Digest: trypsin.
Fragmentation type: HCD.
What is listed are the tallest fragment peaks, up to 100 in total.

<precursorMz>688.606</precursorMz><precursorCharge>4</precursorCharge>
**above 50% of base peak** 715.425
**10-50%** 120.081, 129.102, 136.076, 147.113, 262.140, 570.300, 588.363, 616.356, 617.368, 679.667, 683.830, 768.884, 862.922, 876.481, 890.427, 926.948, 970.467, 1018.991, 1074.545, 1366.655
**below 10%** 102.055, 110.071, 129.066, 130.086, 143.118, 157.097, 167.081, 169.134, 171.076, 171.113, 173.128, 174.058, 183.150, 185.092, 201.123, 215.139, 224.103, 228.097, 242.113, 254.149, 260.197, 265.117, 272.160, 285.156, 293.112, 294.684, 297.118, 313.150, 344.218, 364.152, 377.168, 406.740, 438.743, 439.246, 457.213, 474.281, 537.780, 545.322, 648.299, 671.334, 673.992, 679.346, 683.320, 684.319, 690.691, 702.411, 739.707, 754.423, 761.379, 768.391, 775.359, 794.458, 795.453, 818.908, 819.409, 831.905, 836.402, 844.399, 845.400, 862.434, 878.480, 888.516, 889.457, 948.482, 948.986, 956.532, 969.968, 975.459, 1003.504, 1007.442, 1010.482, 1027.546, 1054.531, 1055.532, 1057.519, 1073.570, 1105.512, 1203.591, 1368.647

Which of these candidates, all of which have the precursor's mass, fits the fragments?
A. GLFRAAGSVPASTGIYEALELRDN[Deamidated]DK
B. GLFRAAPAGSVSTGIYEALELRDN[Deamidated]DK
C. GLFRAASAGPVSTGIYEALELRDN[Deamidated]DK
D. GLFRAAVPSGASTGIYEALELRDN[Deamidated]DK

Answer D: GLFRAAVPSGASTGIYEALELRDN[Deamidated]DK. Per candidate, the matched b and y ions number 20 for A, 19 for B, 19 for C and 26 for D.

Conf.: 0.99
Explained peaks:
* 102.055 = E immonium
* 120.081 = F immonium
* 129.066 = internal GA
* 129.102 = y1-H2O
* 130.086 = y1-NH3
* 136.076 = Y immonium
* 143.118 = a2
* 147.113 = y1
* 157.097 = internal PS-CO
* 167.081 = internal PS-H2O
* 171.113 = b2
* 185.092 = internal PS
* 224.103 = internal PSG-H2O
* 242.113 = internal PSG
* 254.149 = internal TGI-H2O
* 262.140 = y2
* 265.117 = internal YE-CO
* 272.160 = internal TGI
* 293.112 = internal YE
* 313.150 = internal PSGA
* 364.152 = internal YEA
* 377.168 = y3
* 406.740 = b8^2
* 474.281 = b4
* 537.780 = y9^2
* 545.322 = b5
* 588.363 = a6
* 616.356 = b6
* 648.299 = y5
* 679.667 = y19^3
* 683.830 = y11^2
* 715.425 = b7
* 761.379 = y6
* 768.884 = y13^2
* 794.458 = b8-H2O
* 795.453 = b8-NH3
* 819.409 = y14^2
* 862.922 = y15^2
* 890.427 = y7
* 926.948 = y17^2
* 956.532 = b10
* 970.467 = y18^2
* 1003.504 = y8
* 1010.482 = y19-NH3^2
* 1018.991 = y19^2
* 1057.519 = y9-NH3
* 1074.545 = y9
* 1203.591 = y10
* 1366.655 = y11